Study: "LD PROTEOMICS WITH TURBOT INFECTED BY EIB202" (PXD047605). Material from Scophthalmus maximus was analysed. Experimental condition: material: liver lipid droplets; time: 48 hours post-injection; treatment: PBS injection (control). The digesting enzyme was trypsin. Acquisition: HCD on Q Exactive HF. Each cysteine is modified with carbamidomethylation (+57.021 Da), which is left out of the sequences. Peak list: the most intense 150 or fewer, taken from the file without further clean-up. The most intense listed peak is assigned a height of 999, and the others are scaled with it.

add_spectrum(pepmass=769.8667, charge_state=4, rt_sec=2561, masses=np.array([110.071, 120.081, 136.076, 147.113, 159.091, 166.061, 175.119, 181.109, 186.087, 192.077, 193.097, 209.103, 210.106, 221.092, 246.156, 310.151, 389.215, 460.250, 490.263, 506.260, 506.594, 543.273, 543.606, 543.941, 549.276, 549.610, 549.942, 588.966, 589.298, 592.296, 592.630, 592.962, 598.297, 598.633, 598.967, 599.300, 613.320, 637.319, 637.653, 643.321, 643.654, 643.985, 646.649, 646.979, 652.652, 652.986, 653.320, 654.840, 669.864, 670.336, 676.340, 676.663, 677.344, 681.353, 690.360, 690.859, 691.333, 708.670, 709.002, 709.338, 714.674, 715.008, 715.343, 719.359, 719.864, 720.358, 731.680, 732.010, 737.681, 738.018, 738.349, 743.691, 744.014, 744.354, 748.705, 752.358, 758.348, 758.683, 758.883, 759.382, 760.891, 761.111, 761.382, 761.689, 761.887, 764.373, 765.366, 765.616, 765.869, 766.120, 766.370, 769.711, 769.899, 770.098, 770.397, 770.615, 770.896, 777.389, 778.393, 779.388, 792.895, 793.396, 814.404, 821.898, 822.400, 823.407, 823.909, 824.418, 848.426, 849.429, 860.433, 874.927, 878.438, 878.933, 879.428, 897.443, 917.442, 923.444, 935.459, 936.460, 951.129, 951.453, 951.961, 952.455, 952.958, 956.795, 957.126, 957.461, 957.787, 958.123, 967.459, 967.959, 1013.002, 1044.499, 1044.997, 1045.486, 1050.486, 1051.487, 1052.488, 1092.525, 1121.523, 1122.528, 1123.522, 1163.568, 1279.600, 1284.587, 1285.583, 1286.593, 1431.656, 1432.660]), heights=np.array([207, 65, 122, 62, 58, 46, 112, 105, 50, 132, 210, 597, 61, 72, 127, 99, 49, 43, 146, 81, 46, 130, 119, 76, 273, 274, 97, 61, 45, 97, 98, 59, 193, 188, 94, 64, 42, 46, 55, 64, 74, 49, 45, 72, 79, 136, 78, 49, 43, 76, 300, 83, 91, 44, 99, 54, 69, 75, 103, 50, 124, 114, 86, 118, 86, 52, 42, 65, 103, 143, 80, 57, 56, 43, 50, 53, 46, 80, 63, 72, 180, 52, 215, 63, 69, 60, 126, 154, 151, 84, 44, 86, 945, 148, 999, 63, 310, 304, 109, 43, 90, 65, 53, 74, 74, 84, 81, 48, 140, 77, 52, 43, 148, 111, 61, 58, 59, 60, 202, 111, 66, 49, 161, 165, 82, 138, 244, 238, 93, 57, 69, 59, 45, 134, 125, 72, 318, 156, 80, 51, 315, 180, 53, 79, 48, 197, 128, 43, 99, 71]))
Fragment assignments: 175.119: y1; 389.215: y3; 490.263: y4; 676.340: y5; 777.389: y6; 848.426: y7; 935.459: y8; 1050.486: y9; 1121.523: y10; 1284.587: y11; 1431.656: y12; 956.795: y25(3+); 209.103: b2; 310.151: b3; 690.360: b13(2+); 758.883: b14(2+); 506.260: b14(3+); 823.407: b15(2+); 549.276: b15(3+); 598.297: b16(3+); 652.652: b17(3+); 714.674: b19(3+); 743.691: b20(3+); 759.382: y6-H2O; 917.442: y8-H2O; 878.438: b9-H2O; 681.353: b13-H2O(2+); 814.404: b15-H2O(2+); 181.109: a2; 765.366: prec-H2O(4+); 765.616: prec-NH3(4+); 110.071: immonium H; 120.081: immonium F; 136.076: immonium Y; 159.091: immonium W; 210.106: b2 13C; 506.594: b14(3+) 13C; 549.610: b15(3+) 13C; 549.942: b15(3+) 13C2; 598.633: b16(3+) 13C; 598.967: b16(3+) 13C2; 599.300: b16(3+) 13C3; 652.986: b17(3+) 13C; 653.320: b17(3+) 13C2; 677.344: y5 13C; 690.859: b13(2+) 13C; 715.008: b19(3+) 13C; 715.343: b19(3+) 13C2; 765.869: prec-NH3(4+) 13C; 766.120: prec-NH3(4+) 13C2; 766.370: prec-NH3(4+) 13C3; 778.393: y6 13C; 823.909: b15(2+) 13C; 824.418: b15(2+) 13C2; 849.429: y7 13C; 936.460: y8 13C; 957.126: y25(3+) 13C; 957.461: y25(3+) 13C2; 957.787: y25(3+) 13C3; 1051.487: y9 13C; 1052.488: y9 13C2; 1122.528: y10 13C; 1123.522: y10 13C2; 1285.583: y11 13C; 1286.593: y11 13C2; 1432.660: y12 13C
Proposed peptides:
  AHTTGETVVRPVMHEFYADSATWTVDR: 0.99
Mods: none | Theoretical neutral mass: 3075.4509 Da | Matched intensity: 50% | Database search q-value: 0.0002 | Precursor neutral mass: 3075.438 Da